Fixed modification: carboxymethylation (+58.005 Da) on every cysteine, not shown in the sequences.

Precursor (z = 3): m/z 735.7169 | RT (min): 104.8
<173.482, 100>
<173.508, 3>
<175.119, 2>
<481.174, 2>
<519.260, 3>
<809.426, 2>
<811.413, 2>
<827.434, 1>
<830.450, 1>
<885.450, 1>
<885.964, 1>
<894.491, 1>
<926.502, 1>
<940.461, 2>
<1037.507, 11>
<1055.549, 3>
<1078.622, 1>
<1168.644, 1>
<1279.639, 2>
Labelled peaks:
| m/z | ion |
|---|---|
| 175.12 | y1+ |
| 811.41 | y6+ |
| 940.46 | y7+ |
| 1037.51 | y8+ |
| 519.26 | y8++ |
| 1279.64 | y10+ |
| 827.43 | b7+ |
| 926.50 | b8+ |
| 1055.55 | b9+ |
| 1168.64 | b10+ |
| 809.43 | b7-H2O+ |
| 885.45 | b15-NH3++ |
Proposed sequence: LHTIFQSVELPETYQMLR (90%)
PTMs: none
Calculated monoisotopic mass: 2204.1300 Da
Precursor error: -0.5 ppm
Measured neutral mass: 2204.129 Da

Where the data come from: Species: Sus scrofa. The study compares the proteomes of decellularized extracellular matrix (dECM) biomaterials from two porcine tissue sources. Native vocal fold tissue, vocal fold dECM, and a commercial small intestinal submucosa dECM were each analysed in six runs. Experimental condition: material: vocal fold; treatment: decellularized. The protease used was trypsin. Tandem mass spectra were obtained on Orbitrap Fusion.